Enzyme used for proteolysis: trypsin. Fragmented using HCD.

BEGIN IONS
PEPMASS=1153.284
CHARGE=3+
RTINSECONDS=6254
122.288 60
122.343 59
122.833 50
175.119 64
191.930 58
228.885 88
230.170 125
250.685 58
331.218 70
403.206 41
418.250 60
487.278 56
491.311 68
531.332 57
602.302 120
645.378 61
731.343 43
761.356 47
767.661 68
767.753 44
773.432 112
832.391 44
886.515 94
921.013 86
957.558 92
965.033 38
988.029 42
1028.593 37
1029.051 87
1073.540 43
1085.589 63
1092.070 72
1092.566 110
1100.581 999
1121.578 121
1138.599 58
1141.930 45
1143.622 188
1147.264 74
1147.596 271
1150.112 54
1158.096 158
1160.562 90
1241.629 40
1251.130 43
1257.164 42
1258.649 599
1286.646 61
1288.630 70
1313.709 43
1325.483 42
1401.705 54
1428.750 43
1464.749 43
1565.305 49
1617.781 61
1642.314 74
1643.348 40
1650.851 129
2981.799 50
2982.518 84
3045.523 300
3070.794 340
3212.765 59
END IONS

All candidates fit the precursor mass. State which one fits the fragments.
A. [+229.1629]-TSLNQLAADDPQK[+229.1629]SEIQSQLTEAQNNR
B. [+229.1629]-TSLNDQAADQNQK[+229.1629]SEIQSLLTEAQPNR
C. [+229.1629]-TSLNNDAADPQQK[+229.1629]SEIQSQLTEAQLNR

Result: A, [+229.1629]-TSLNQLAADDPQK[+229.1629]SEIQSQLTEAQNNR.

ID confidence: good
Labelled peaks:
- 175.12: y1+
- 403.21: y3+
- 602.30: y5+
- 731.34: y6+
- 832.39: y7+
- 1073.54: y9+
- 1160.56: y10+
- 1288.63: y11+
- 1401.71: y12+
- 1617.78: y14+
- 988.03: y15++
- 1100.58: y17++
- 1158.10: y18++
- 1251.13: y20++
- 1286.65: y21++
- 331.22: b1+
- 418.25: b2+
- 531.33: b3+
- 645.38: b4+
- 773.43: b5+
- 886.52: b6+
- 957.56: b7+
- 1028.59: b8+
- 1143.62: b9+
- 1258.65: b10+
- 921.01: b13++
- 1029.05: b15++
- 1085.59: b16++
- 1257.16: b19++
- 1313.71: b20++
- 1428.75: b22++
- 1092.07: y17-NH3++
- 1241.63: b10-NH3+
- 1147.26: parent-H2O+++
- 1147.60: parent-NH3+++
- 230.17: tag ion
- 1092.57: y17-NH3++ iso1